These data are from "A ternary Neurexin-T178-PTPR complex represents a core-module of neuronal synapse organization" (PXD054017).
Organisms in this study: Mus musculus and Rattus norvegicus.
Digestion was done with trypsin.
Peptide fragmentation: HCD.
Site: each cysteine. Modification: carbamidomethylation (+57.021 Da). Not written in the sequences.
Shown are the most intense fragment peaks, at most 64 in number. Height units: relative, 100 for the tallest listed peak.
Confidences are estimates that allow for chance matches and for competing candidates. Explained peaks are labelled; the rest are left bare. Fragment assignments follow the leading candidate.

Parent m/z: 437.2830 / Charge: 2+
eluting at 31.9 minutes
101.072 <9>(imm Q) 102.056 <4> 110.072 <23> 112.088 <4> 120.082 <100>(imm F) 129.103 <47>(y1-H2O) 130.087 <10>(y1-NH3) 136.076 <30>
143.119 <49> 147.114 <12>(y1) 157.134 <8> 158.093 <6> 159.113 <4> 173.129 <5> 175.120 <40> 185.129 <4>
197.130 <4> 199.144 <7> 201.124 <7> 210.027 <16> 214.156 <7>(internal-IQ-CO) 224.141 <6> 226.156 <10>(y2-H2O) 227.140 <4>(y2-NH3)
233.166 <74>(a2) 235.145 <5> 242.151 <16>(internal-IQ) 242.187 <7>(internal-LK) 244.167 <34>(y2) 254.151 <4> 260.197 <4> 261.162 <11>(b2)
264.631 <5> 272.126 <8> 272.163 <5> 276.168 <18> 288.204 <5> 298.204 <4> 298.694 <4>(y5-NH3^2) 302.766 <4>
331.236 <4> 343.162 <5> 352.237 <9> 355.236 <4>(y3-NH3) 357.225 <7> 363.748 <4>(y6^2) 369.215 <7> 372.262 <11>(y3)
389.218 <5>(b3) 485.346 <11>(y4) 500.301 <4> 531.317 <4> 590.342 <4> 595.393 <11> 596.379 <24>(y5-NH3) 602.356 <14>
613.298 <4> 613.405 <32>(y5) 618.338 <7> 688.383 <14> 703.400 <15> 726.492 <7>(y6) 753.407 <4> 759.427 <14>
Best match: FIQLKPK
Estimated confidence: 0.99
Mods: none | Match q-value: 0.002